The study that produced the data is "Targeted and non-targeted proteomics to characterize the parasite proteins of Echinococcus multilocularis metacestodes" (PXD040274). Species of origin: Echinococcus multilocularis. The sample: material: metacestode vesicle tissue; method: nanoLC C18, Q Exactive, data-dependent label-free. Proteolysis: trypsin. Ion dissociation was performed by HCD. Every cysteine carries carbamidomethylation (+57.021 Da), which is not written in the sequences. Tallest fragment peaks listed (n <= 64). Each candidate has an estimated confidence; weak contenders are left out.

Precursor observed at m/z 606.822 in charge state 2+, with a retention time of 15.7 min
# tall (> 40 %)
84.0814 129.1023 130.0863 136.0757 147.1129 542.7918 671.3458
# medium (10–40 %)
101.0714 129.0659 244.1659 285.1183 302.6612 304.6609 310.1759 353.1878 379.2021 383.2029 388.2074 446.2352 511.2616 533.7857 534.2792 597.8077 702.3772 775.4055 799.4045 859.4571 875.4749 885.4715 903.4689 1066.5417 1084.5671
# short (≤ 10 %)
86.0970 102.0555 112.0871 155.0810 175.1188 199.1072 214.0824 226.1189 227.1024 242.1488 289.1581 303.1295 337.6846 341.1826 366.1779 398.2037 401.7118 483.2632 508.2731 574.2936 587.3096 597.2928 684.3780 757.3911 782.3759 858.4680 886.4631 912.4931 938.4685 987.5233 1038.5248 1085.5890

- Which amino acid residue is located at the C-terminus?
  Residue: lysine (K).

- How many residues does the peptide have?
  Its length is 11 residues.

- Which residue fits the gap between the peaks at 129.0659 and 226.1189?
  The spacing comes out at 97.0530. That corresponds to proline (P), residue mass 97.0528.

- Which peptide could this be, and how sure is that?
  GAPERPPPTYK, very strong, 99%

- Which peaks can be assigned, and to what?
  m/z 147.1129: y1
m/z 310.1759: y2
m/z 508.2731: y4
m/z 702.3772: y6
m/z 987.5233: y8
m/z 1084.5671: y9
m/z 542.7918: y9²⁺
m/z 129.0659: b2
m/z 226.1189: b3
m/z 511.2616: b5
m/z 304.6609: b6²⁺
m/z 353.1878: b7²⁺
m/z 401.7118: b8²⁺
m/z 903.4689: b9
m/z 1066.5417: b10
m/z 129.1023: y1-H2O
m/z 130.0863: y1-NH3
m/z 587.3096: y5-H2O
m/z 684.3780: y6-H2O
m/z 533.7857: y9-H2O²⁺
m/z 534.2792: y9-NH3²⁺
m/z 101.0714: a2
m/z 483.2632: a5
m/z 875.4749: a9
m/z 597.8077: p-H2O²⁺
m/z 199.1072: internal PT
m/z 227.1024: internal PE
m/z 383.2029: internal PER
m/z 84.0814: Imm-K-NH3
m/z 102.0555: Imm-E
m/z 112.0871: Imm-R-NH3
m/z 136.0757: Imm-Y
Probably co-isolated: SGSALQPQPSSR (2+), giving y1 175.1188, b4 303.1295, y4 446.2352, y5 574.2936, y6 671.3458, y7 799.4045, y8 912.4931